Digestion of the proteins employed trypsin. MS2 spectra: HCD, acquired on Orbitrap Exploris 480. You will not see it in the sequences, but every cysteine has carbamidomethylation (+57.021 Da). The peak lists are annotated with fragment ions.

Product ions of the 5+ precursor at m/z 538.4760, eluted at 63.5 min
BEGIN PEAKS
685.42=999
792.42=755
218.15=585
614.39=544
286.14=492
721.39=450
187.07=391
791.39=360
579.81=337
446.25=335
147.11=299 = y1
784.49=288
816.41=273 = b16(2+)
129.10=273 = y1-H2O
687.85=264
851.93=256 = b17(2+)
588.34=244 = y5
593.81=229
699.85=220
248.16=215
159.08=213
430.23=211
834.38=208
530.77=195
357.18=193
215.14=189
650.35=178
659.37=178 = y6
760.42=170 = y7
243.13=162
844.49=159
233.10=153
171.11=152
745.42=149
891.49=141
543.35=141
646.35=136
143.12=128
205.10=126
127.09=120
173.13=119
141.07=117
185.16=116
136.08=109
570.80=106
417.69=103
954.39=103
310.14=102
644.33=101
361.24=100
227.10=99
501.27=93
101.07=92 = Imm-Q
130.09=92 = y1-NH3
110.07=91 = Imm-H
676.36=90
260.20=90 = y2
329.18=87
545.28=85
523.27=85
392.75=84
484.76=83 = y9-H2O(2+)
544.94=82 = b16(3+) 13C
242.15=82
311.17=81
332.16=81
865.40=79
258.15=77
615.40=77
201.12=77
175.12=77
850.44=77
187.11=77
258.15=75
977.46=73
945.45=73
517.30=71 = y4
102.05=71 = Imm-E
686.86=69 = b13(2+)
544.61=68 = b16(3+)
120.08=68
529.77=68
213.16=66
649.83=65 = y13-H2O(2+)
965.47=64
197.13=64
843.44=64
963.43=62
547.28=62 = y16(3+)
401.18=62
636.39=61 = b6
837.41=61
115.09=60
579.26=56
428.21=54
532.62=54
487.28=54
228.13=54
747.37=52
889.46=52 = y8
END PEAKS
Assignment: KVHALSIGENSVHGSDAPETAAQEIK
Assignment confidence: fairly high, 90%
Modified residues: none | Chemical formula: C114H186N34O41 | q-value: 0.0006 | Measured neutral mass: 2687.344 Da